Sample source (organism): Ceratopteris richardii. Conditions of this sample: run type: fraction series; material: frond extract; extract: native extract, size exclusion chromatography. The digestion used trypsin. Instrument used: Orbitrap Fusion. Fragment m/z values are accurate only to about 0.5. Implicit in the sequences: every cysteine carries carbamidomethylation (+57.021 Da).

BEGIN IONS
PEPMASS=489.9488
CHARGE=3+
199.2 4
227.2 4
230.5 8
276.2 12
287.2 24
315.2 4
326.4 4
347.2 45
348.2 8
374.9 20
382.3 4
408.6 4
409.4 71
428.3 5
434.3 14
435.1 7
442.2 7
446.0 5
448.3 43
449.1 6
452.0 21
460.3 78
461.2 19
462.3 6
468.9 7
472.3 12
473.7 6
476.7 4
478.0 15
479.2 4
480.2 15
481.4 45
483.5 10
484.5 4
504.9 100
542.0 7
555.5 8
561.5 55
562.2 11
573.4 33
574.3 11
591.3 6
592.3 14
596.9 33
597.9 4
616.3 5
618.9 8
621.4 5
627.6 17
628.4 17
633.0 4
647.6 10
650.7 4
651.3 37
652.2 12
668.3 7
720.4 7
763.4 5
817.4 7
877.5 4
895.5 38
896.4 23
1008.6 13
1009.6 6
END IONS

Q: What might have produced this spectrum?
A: THAVIEPFIIATR (secure, 99%)

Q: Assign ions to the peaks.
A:
| m/z | ion |
|---|---|
| 276.2 | y2 |
| 287.2 | y5^2 |
| 326.4 | b6^2 |
| 347.2 | y3 |
| 374.9 | b7^2 |
| 409.4 | y7^2 |
| 442.2 | y4-H2O |
| 448.3 | b8^2 |
| 460.3 | y4 |
| 461.2 | y4 iso1 |
| 473.7 | y8^2 |
| 504.9 | b9^2 |
| 561.5 | b10^2 |
| 573.4 | y5 |
| 574.3 | y5 iso1 |
| 596.9 | b11^2 |
| 647.6 | b12^2 |
| 651.3 | b6 |
| 652.2 | b6 iso1 |
| 720.4 | y6 |
| 817.4 | y7 |
| 877.5 | b8-H2O |
| 895.5 | b8 |
| 896.4 | b8 iso1 |
| 1008.6 | b9 |
| 1009.6 | b9 iso1 |

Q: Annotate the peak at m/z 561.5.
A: m/z 561.5 is assigned as b10^2, that is, the first 10 residues (THAVIEPFII), charge 2+.

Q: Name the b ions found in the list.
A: b6, b7, b8, b9, b10, b11 and b12.

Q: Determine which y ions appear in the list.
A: y2, y3, y4, y5, y6, y7 and y8.

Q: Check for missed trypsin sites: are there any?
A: It has none.